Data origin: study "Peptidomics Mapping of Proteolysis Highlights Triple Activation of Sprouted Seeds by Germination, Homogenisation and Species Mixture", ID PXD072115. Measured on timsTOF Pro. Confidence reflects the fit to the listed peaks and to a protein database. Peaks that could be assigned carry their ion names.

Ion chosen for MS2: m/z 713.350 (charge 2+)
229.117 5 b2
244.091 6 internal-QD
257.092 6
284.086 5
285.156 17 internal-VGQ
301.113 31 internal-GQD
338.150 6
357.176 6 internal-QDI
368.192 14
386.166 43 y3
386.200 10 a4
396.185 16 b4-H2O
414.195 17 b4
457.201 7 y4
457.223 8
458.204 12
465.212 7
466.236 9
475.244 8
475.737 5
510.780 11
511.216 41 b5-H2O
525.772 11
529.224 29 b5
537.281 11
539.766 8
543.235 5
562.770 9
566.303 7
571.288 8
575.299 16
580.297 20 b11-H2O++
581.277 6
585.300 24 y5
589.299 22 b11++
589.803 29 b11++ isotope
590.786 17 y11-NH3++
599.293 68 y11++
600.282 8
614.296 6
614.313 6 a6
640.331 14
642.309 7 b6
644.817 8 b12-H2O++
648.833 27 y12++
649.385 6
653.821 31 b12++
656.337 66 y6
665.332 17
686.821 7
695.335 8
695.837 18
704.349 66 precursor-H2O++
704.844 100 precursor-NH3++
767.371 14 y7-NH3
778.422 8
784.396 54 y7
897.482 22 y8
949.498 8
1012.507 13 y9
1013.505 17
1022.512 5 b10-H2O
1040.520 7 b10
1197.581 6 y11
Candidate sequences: {"EVGQDIQAKAHET": 0.99}
Modifications: none
Calculated mass: 1424.6896 Da
Intensity explained: 74%
Bonds covered: 11 of 12
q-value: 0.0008
Protein: P24 oleosin (LOC101509783, A0A1S2XJM3)
Location: 177-189
Protein's organism: Cicer arietinum
Observed mass: 1424.685 Da
Termini: one end was not made by the enzyme
Order not shown by the fragments: G3-Q4